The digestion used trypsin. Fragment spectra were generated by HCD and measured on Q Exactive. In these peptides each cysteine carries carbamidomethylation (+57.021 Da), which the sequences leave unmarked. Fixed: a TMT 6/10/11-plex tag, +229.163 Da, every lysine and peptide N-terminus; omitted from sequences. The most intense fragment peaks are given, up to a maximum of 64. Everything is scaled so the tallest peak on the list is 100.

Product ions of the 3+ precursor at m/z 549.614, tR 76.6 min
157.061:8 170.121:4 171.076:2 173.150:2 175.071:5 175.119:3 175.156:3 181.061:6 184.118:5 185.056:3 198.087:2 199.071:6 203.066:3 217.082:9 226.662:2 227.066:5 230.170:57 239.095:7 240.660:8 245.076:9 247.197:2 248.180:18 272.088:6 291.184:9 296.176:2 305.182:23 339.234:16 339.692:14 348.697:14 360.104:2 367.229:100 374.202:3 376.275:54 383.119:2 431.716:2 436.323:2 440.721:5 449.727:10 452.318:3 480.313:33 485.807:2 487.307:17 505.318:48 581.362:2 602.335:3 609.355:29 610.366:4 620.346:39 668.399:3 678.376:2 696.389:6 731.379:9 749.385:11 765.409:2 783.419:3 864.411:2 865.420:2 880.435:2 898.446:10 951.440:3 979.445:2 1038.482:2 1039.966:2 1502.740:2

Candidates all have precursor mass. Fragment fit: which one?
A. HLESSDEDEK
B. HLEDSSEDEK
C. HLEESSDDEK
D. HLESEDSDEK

Best fit: A
The counts of b and y ions that match are 18 for A, 13 for B, 10 for C and 13 for D.

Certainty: 99%
Marked peaks: 157.061 [SS-H2O internal] | 175.071 [SS internal] | 184.118 [b1(2+)] | 185.056 [SD-H2O internal] | 199.071 [ES-H2O internal] | 203.066 [SD internal] | 217.082 [ES internal] | 227.066 [DE-H2O internal] | 230.170 [intact tag] | 240.660 [b2(2+)] | 245.076 [DE internal] | 296.176 [b3-H2O(2+)] | 305.182 [b3(2+)] | 339.234 [a1] | 339.692 [b4-H2O(2+)] | 348.697 [b4(2+)] | 360.104 [DED internal] | 367.229 [b1] | 376.275 [y1] | 440.721 [b6-H2O(2+)] | 449.727 [b6(2+)] | 452.318 [a2] | 480.313 [b2] | 487.307 [y2-H2O] | 505.318 [y2] | 581.362 [a3] | 602.335 [y3-H2O] | 609.355 [b3] | 620.346 [y3] | 678.376 [b4-H2O] | 696.389 [b4] | 731.379 [y4-H2O] | 749.385 [y4] | 765.409 [b5-H2O] | 783.419 [b5] | 864.411 [y5] | 865.420 [y5 iso1] | 880.435 [b6-H2O] | 898.446 [b6] | 951.440 [y6] | 1038.482 [y7]